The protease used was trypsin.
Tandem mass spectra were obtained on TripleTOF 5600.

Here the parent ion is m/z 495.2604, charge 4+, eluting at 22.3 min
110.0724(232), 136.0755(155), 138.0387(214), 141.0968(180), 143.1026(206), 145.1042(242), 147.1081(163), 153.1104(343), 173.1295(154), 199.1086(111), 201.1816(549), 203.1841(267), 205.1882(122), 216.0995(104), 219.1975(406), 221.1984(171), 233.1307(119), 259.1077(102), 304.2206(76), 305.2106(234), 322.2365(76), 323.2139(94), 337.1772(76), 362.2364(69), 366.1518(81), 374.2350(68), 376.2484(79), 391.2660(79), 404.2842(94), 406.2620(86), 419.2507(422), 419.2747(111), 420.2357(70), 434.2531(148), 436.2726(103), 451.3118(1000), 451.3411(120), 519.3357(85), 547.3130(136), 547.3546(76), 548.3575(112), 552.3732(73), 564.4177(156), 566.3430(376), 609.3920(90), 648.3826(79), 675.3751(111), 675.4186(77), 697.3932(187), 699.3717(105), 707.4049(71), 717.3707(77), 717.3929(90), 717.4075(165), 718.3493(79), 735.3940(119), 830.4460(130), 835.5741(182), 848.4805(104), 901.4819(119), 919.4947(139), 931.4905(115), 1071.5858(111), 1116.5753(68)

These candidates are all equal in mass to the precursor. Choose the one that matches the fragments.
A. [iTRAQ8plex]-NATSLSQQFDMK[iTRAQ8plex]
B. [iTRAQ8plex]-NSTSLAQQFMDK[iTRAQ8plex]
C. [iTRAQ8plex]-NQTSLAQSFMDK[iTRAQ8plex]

C
Matches among the b and y ions: 3 for A, 4 for B and 8 for C.

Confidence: near certain
Marked peaks:
  451.3118 y1
  419.2507 b1
  566.3430 y2
  305.2106 tag ion
  697.3932 y3
  547.3130 b2
  735.3940 b4
  931.4905 y5
  848.4805 b5
  717.3929 b4-H2O
  391.2660 a1
  1116.5753 b8-H2O